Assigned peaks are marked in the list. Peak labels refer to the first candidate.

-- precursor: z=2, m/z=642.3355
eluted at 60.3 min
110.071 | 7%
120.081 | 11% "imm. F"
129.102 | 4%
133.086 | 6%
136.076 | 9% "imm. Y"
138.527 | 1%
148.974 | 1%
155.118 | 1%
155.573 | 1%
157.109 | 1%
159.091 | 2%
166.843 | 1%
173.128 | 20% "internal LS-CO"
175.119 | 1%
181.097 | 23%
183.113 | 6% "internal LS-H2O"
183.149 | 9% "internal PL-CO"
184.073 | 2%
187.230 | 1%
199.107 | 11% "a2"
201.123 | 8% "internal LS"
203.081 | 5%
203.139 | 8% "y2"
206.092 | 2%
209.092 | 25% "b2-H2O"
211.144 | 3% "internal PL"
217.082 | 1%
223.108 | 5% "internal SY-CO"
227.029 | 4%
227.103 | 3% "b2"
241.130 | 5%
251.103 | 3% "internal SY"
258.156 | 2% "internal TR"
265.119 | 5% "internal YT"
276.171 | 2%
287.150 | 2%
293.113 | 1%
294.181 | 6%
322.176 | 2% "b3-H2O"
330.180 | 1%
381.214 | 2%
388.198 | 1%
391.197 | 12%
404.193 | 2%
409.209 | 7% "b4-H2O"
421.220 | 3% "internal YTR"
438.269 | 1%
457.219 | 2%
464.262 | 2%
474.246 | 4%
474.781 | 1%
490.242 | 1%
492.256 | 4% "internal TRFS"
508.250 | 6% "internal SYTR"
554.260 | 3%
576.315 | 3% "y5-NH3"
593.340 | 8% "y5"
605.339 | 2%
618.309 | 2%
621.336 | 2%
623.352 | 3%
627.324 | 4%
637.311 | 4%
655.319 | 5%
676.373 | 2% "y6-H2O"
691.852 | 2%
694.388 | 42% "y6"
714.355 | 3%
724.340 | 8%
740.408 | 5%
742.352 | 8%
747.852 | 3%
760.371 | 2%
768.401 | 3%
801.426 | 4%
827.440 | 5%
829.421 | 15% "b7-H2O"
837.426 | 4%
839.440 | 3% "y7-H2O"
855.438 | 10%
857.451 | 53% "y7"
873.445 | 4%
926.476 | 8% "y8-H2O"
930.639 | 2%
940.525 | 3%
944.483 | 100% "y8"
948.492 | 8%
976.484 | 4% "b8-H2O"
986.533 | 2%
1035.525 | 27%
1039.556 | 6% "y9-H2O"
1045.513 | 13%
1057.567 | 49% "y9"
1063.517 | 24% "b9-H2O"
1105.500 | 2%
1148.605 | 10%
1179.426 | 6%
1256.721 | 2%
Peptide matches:
1) EPLSYTRFSLA: confident
Modifications: none | Elemental formula: C59H90N14O18 | Theoretical neutral mass: 1282.6558 Da | Precursor error: +0.5 ppm | Share of listed intensity explained: 63% | Cleavages seen: 6 of 10 | Source protein: Transferrin receptor protein 1 (TFRC, P02786) | Residues: 16-26 | Measured neutral mass: 1282.656 Da | Stretches of unproven order: E1-P2, R7-S9, L10-A11

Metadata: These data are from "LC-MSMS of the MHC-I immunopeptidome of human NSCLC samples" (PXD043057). The material is from Homo sapiens. Sample details: material: lung tumor tissue; clinical group: non-small cell lung carcinoma; extract: MHC class I immunoprecipitation (W6/32), eluted peptides. Proteolytic digestion was not part of the sample preparation. Spectra from orbitrap.